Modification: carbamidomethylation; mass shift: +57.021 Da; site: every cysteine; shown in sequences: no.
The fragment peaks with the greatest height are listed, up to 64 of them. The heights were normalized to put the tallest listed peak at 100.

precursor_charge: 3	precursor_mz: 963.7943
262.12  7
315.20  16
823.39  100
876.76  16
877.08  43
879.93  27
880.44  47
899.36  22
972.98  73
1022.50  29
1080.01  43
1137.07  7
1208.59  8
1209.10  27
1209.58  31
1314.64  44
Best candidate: FNPDGSLDVWLPNQAPDMFRDDIAR
Confidence in the match: 90%
Calculated mass: 2888.3552 Da; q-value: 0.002; Protein's organism: Pseudomonas putida; Observed mass: 2888.361 Da; Residues the ladder does not order: F1-N2, P3-D4, G5-L7, P12-R25
Matched peaks:
| m/z | ion |
|---|---|
| 823.39 | y14^2+ |
| 879.93 | y15^2+ |
| 972.98 | y16^2+ |
| 1022.50 | y17^2+ |
| 1080.01 | y18^2+ |
| 1208.59 | y21^2+ |
| 1314.64 | y23^2+ |
| 876.76 | y23^3+ |
| 262.12 | b2 |
| 880.44 | y15^2+ 13C |

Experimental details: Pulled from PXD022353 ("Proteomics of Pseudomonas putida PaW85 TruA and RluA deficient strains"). Species sampled: Pseudomonas putida KT2440. Conditions of this sample: strain: PaW85 (KT2440 isogenic); material: whole cells; genotype: rluA deletion; medium: M9 glucose + casamino acids; time: mid-log phase. The digestion used trypsin. Acquisition instrument: LTQ Orbitrap XL.